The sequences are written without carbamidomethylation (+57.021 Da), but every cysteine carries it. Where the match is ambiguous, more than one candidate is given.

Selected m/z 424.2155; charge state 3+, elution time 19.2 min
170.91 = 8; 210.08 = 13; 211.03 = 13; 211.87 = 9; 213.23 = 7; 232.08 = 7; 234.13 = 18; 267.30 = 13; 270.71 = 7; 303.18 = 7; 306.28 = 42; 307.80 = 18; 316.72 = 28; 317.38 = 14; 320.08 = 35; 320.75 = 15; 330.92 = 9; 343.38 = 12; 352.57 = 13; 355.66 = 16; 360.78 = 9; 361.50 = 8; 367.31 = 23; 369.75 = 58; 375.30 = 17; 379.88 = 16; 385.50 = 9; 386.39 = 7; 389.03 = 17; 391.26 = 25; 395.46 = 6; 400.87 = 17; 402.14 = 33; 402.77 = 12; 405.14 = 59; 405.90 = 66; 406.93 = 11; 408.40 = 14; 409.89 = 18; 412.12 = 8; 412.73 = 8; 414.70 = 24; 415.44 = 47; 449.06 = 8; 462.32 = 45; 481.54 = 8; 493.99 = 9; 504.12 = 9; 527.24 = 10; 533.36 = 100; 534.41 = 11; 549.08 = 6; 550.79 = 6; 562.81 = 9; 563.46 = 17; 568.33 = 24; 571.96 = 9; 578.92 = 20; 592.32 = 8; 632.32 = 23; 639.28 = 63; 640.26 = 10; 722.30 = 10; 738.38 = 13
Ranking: {"SHDEVAVASEVK": 0.99}
PTMs: none | Theoretical neutral mass: 1269.6201 Da | Precursor mass error: +3.6 ppm | Bonds covered: 8 of 11 | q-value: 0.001 | Protein's organism: Trypanosoma brucei | Precursor neutral mass: 1269.625 Da | Order taken from the database: H2-E4, E10-V11
Interpreted peaks: 533.36 y5 | 639.28 b6 | 405.14 b8^2 | 369.75 b7^2 | 462.32 y4 | 320.08 b6^2 | 402.14 y8^2 | 316.72 y6^2 | 568.33 b5 | 632.32 y6 | 375.30 y3 | 738.38 b7 | 534.41 y5 13C | 640.26 b6 13C | 562.81 b11^2 | 592.32 y11^2 | 449.06 b9^2 | 395.46 y11^3

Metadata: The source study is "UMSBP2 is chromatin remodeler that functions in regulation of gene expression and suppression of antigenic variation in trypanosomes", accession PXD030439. The specimen is from Trypanosoma brucei. Proteins were subjected to digestion with trypsin. Note that the data were acquired on LTQ Orbitrap with CID fragmentation. Expect fragment mass errors of up to 0.5 m/z.